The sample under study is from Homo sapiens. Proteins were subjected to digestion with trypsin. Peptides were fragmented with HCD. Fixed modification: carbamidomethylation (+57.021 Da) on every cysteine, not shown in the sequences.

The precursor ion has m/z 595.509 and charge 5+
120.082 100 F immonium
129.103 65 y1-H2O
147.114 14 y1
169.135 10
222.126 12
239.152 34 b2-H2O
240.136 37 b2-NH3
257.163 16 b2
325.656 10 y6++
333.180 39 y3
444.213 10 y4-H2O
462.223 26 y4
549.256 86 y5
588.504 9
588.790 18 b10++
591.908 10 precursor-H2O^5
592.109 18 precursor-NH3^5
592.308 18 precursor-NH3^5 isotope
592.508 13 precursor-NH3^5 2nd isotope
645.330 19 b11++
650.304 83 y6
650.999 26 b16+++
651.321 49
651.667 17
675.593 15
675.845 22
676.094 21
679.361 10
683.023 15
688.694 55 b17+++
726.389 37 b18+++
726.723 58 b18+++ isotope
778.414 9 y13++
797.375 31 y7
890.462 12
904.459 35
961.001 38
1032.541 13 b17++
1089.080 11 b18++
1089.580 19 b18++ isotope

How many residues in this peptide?
Its length is 25 residues.

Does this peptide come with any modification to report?
No reportable modification.

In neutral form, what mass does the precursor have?
2972.509 Da, which is the difference m/z − 1.00728 multiplied by 5.

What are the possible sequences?
KQPVEVDHDQLEQFRTLLFTSEGEK
How sure: near certain

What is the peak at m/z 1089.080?
m/z 1089.080 is assigned as b18++, that is, the first 18 residues (KQPVEVDHDQLEQFRTLL), charge 2+.

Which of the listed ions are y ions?
y1, y3, y4, y5, y6, y7 and y13.

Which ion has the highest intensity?
The peak at m/z 120.082 is the ion F immonium, which here means the immonium ion of phenylalanine.